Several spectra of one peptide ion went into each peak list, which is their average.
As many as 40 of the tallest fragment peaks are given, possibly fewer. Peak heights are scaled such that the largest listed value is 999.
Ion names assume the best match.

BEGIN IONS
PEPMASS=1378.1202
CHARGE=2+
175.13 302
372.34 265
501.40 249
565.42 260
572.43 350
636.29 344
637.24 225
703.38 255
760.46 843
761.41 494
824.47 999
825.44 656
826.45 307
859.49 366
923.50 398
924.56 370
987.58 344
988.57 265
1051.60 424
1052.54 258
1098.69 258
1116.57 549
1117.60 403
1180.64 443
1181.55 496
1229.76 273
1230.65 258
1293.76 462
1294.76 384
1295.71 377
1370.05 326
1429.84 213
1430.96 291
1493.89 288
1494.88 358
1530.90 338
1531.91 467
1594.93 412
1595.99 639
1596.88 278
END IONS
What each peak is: y1 at 175.13, y4 at 565.42, y5 at 636.29, y7 at 824.47, y8 at 923.50, y9 at 1051.60, y10 at 1180.64, y11 at 1293.76, y13 at 1493.89, y14 at 1594.93, prec-17^2 at 1370.05, y7 isotope at 825.44, y9 isotope at 1052.54, y11 isotope at 1294.76
Interpretation: ASGVDQM(ox)NNEVTSLLEQVGMAEM(ox)NR
Reliability: 85%
Modifications: oxidation on M7 and oxidation on M23
Calculated mass: 2754.2259 Da
Bonds covered: 10 of 24
Order not fixed by the main ion series: A1-V11, S13-L14, G19-M20, E22-N24

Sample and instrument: The material is from Zea mays. Fragmentation method: HCD. Fragment tolerance: 0.5 m/z.